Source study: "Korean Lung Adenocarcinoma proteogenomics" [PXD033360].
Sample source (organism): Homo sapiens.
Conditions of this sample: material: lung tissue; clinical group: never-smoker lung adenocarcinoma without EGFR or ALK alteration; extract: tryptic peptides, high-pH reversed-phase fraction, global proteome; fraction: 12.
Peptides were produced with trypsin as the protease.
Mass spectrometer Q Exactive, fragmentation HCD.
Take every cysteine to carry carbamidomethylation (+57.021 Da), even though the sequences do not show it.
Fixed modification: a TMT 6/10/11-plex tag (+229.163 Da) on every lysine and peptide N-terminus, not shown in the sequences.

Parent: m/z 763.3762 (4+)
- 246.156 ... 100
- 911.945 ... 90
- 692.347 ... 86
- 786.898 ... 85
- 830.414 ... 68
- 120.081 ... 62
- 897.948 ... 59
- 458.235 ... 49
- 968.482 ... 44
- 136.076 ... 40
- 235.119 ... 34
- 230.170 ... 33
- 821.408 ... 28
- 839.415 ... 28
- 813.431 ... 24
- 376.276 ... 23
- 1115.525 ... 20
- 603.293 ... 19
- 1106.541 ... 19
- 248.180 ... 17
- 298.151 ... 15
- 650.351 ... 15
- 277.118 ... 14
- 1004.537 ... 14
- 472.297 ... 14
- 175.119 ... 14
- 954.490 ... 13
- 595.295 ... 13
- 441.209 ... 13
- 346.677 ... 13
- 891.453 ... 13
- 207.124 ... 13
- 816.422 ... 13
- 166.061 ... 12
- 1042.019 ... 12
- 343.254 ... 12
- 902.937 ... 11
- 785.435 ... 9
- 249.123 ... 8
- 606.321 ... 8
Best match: LELCATRPEGTDSYIFEFPHPDAR 99%
Calculated monoisotopic mass: 3049.4807 Da; Cleavages seen: 14 of 23; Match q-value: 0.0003; Source protein: Rho guanine nucleotide exchange factor 17 (ARHGEF17, Q96PE2); Protein positions: 1436-1459
Fragment ions: y1 = 175.119, y2 = 246.156, y4 = 458.235, y5 = 595.295, y5²⁺ = 298.151, y6 = 692.347, y6²⁺ = 346.677, y7 = 839.415, y9 = 1115.525, b1 = 343.254, b2 = 472.297, b9²⁺ = 650.351, b12²⁺ = 786.898, b13²⁺ = 830.414, b14²⁺ = 911.945, b15²⁺ = 968.482, b16²⁺ = 1042.019, b17²⁺ = 1106.541, y4-NH3 = 441.209, y7-H2O = 821.408, b14-H2O²⁺ = 902.937, int PH-CO = 207.124, int PH = 235.119, int FE-CO = 249.123, int FE = 277.118, immonium F = 120.081, immonium Y = 136.076, whole tag = 230.170